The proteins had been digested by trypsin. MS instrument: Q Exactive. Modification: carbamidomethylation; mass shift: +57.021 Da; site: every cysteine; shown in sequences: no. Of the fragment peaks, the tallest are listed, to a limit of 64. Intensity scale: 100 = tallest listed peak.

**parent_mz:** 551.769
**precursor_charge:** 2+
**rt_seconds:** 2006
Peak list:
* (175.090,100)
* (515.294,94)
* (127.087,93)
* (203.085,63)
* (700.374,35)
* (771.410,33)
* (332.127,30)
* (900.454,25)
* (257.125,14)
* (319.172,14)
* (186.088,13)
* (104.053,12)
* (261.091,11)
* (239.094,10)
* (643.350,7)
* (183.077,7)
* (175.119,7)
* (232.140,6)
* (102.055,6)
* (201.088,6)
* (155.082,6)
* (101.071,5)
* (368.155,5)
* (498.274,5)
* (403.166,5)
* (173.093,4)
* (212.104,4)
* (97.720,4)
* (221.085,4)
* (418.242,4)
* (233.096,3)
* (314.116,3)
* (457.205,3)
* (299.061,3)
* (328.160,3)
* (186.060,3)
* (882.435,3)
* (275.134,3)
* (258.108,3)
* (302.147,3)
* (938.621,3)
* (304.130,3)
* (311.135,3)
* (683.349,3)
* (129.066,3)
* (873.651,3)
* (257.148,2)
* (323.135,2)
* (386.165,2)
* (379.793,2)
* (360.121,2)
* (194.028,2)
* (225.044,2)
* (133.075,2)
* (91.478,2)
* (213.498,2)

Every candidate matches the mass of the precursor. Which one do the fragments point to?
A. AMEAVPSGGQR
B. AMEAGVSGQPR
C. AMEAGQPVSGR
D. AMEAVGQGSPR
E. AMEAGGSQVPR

Choose C, AMEAGQPVSGR.

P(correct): 0.99
Identified fragments: {"175.090": "a2", "515.294": "y5", "203.085": "b2", "700.374": "y7", "771.410": "y8", "332.127": "b3", "900.454": "y9", "257.125": "int. AGQ", "319.172": "y3", "186.088": "int. GQ", "104.053": "M immonium", "261.091": "int. ME", "643.350": "y6", "183.077": "int. EA-H2O", "175.119": "y1", "232.140": "y2", "102.055": "E immonium", "201.088": "int. EA", "101.071": "Q immonium", "403.166": "b4", "173.093": "int. EA-CO", "418.242": "y4", "233.096": "int. ME-CO", "314.116": "b3-H2O", "882.435": "y9-H2O", "258.108": "int. EAG", "302.147": "y3-NH3", "304.130": "a3", "683.349": "y7-NH3", "129.066": "int. AG", "386.165": "int. EAGQ"}